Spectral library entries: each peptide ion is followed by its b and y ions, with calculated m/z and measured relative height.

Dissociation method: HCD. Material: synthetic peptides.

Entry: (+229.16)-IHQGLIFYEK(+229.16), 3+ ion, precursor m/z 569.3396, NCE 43
[240.660, 5] b2++
[253.163, 1] y2++
[304.690, 32] b3++
[333.200, 100] b4++
[343.254, 16] b1+
[376.276, 21] y1+
[389.742, 12] b5++
[480.313, 26] b2+
[505.318, 18] y2+
[608.372, 4] b3+
[665.393, 12] b4+
[668.382, 13] y3+
[778.477, 6] b5+
[815.450, 10] y4+
[928.534, 2] y5+

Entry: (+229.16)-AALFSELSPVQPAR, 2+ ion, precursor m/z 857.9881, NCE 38
[175.119, 35] y1+
[246.156, 1] y2+
[301.207, 69] b1+
[343.209, 35] y3+
[372.244, 100] b2+
[471.267, 8] y4+
[485.328, 71] b3+
[570.336, 2] y5+
[632.397, 31] b4+
[667.389, 28] y6+
[719.429, 17] b5+
[754.421, 20] y7+
[848.472, 44] b6+
[867.505, 27] y8+
[961.556, 24] b7+
[996.547, 10] y9+
[1048.588, 29] b8+
[1083.579, 27] y10+
[1145.640, 1] b9+
[1230.648, 29] y11+
[1244.709, 5] b10+
[1343.732, 16] y12+
[1372.767, 3] b11+
[1414.769, 18] y13+
[1540.857, 2] b13+

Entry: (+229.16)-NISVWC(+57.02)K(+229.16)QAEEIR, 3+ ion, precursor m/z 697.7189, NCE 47
[175.119, 76] y1+
[288.203, 61] y2+
[344.213, 100] b1+
[417.246, 13] y3+
[457.297, 41] b2+
[544.329, 72] b3+
[617.325, 7] y5+
[643.398, 27] b4+
[673.886, 2] b7++
[737.916, 3] b8++
[745.384, 5] y6+
[829.477, 7] b5+
[989.508, 3] b6+
[1262.672, 2] y8+
[1448.752, 2] y9+

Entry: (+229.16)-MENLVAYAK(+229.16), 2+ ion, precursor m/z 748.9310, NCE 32
[361.211, 41] b1+
[376.276, 50] y1+
[447.313, 46] y2+
[490.253, 45] b2+
[604.296, 62] b3+
[610.376, 55] y3+
[681.413, 94] y4+
[717.380, 100] b4+
[780.482, 53] y5+
[816.449, 81] b5+
[887.486, 47] b6+
[893.566, 30] y6+
[1007.609, 27] y7+
[1050.549, 26] b7+
[1121.586, 18] b8+
[1136.651, 22] y8+

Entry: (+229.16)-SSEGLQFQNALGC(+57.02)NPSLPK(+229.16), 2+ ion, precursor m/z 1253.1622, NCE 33
[317.202, 5] b1+
[376.276, 10] y1+
[404.234, 4] b2+
[473.328, 100] y2+
[533.277, 11] b3+
[586.413, 9] y3+
[590.298, 11] b4+
[673.445, 2] y4+
[703.382, 16] b5+
[770.497, 28] y5+
[831.441, 28] b6+
[884.540, 5] y6+
[978.509, 13] b7+
[1044.571, 2] y7+
[1101.592, 10] y8+
[1106.568, 13] b8+
[1214.677, 4] y9+
[1220.611, 16] b9+
[1285.714, 3] y10+
[1291.648, 15] b10+
[1399.756, 3] y11+
[1404.732, 11] b11+
[1461.754, 4] b12+
[1527.815, 1] y12+
[1621.784, 3] b13+
[1674.884, 1] y13+
[1735.827, 6] b14+
[1919.912, 1] b16+

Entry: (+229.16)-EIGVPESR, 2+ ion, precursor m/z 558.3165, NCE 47
[175.119, 50] y1+
[262.151, 100] y2+
[359.213, 63] b1+
[391.194, 2] y3+
[472.297, 21] b2+
[488.246, 21] y4+
[529.318, 89] b3+
[587.315, 3] y5+
[628.387, 32] b4+
[644.336, 9] y6+
[757.420, 13] y7+
[854.482, 1] b6+

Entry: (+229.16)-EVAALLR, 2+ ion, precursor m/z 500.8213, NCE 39
[175.119, 100] y1+
[288.203, 5] y2+
[359.213, 19] b1+
[401.287, 2] y3+
[458.281, 10] b2+
[472.324, 3] y4+
[529.318, 22] b3+
[543.361, 7] y5+
[600.355, 57] b4+
[642.430, 14] y6+
[713.440, 35] b5+

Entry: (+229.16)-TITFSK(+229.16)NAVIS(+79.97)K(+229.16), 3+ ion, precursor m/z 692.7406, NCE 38
[331.218, 48] b1+
[376.276, 70] y1+
[444.302, 36] b2+
[545.350, 20] b3+
[568.858, 27] b6++
[625.879, 50] b7++
[661.398, 100] b8++
[710.932, 66] b9++
[767.474, 34] b10++
[779.450, 8] b5+

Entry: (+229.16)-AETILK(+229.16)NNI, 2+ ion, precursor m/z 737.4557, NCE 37
[246.145, 3] y2+
[301.207, 85] b1+
[360.188, 3] y3+
[430.250, 100] b2+
[472.311, 2] y6++
[531.298, 92] b3+
[557.865, 69] b6++
[614.887, 52] b7++
[644.382, 97] b4+
[671.908, 85] b8++
[717.446, 62] y4+
[757.466, 66] b5+
[830.530, 42] y5+
[943.614, 16] y6+
[1044.661, 23] y7+
[1173.704, 16] y8+

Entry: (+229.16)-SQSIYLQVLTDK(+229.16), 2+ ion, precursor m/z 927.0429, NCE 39
[317.202, 22] b1+
[376.276, 100] y1+
[445.261, 29] b2+
[491.303, 18] y2+
[532.293, 56] b3+
[592.350, 31] y3+
[645.377, 57] b4+
[705.434, 31] y4+
[804.503, 19] y5+
[808.440, 57] b5+
[921.524, 32] b6+
[932.561, 15] y6+
[1045.646, 13] y7+
[1049.583, 34] b7+
[1148.651, 17] b8+
[1208.709, 14] y8+
[1261.735, 6] b9+
[1321.793, 3] y9+
[1362.783, 3] b10+
[1408.825, 4] y10+
[1477.810, 7] b11+

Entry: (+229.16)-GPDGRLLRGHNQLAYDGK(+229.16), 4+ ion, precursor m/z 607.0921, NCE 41
[287.192, 9] b1+
[356.197, 2] y4++
[356.701, 5] b5++
[376.276, 8] y1+
[384.244, 2] b2+
[430.253, 4] b10+++
[433.297, 62] y2+
[468.267, 18] b11+++
[499.271, 100] b3+
[510.953, 13] b12+++
[547.835, 2] b8++
[548.324, 32] y3+
[548.648, 5] b13+++
[556.293, 2] b4+
[572.327, 4] b14+++
[576.346, 2] b9++
[643.032, 36] y15+++
[644.875, 2] b10++
[665.024, 6] b16+++
[666.349, 2] y10++
[701.897, 5] b11++
[711.387, 26] y4+
[712.394, 11] b5+
[744.399, 2] y11++
[765.926, 2] b12++
[782.425, 23] y5+
[800.941, 1] y12++
[857.484, 3] y13++
[857.987, 3] b14++
[895.509, 6] y6+

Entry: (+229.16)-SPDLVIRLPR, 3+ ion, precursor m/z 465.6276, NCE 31
[175.119, 5] y1+
[272.172, 4] y2+
[317.202, 6] b1+
[327.724, 1] y5++
[377.258, 1] y6++
[385.256, 6] y3+
[433.800, 100] y7++
[505.813, 6] b7++
[529.282, 60] b3+
[539.840, 8] y9++
[562.355, 2] b8++
[610.882, 4] b9++
[642.366, 21] b4+
[654.441, 1] y5+
[741.434, 8] b5+

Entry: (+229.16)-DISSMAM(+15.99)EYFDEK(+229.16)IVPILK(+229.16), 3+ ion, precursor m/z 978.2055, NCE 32
[345.197, 16] b1+
[350.252, 2] y4++
[376.276, 21] y1+
[458.281, 10] b2+
[489.360, 12] y2+
[545.313, 7] b3+
[602.444, 1] y3+
[632.345, 6] b4+
[634.957, 11] y7++
[699.497, 100] y4+
[756.992, 4] y9++
[763.386, 7] b5+
[798.565, 16] y5+
[830.526, 4] y10++
[834.423, 7] b6+
[911.649, 7] y6+
[912.058, 5] y11++
[976.579, 2] y12++
[981.458, 3] b7+
[1011.484, 4] b13++
[1068.026, 6] b14++
[1110.501, 2] b8+
[1117.560, 7] b15++